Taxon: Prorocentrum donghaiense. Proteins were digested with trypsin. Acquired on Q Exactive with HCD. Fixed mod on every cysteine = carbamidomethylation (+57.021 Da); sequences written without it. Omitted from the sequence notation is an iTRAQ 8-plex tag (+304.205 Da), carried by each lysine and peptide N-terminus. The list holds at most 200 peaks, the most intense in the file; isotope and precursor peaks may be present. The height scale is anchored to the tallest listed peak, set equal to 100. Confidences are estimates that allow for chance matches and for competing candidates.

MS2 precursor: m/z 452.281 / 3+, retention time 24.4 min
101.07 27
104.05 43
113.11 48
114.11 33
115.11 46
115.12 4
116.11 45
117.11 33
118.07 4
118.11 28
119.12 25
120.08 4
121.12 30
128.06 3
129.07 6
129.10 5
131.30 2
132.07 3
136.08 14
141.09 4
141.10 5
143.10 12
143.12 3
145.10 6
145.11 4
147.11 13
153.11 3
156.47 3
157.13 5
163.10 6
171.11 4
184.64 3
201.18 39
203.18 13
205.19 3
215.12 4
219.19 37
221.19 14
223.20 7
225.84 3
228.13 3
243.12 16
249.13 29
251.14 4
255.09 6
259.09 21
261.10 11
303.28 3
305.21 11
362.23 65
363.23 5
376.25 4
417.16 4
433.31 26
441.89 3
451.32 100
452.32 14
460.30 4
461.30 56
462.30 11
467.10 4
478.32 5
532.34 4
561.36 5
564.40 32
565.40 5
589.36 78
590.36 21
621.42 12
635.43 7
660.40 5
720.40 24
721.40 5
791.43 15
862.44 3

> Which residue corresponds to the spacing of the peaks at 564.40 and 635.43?
The gap amounts to 71.03; the matching residue is alanine (A) at residue mass 71.04.

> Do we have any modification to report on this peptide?
Nope.

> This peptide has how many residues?
7 residues in total.

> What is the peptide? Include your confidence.
GVQMAIK
Est. probability: 0.90
Runners-up: none close

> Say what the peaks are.
y2 564.40 | y3 635.43 | b1 362.23 | b2 461.30 | b3 589.36 | b4 720.40 | b5 791.43 | a2 433.31 | a3 561.36 | int VQ 228.13 | imm(Q) 101.07 | imm(M) 104.05 | cleaved tag 305.21 | tag reporter 113.11 | tag reporter 114.11 | tag reporter 115.11 | tag reporter 115.12 | tag reporter 116.11 | tag reporter 117.11 | tag reporter 118.11 | tag reporter 119.12 | tag reporter 121.12 | b1 M+1 363.23 | y2 M+1 565.40 | b3 M+1 590.36 | b4 M+1 721.40

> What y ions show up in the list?
y2 and y3.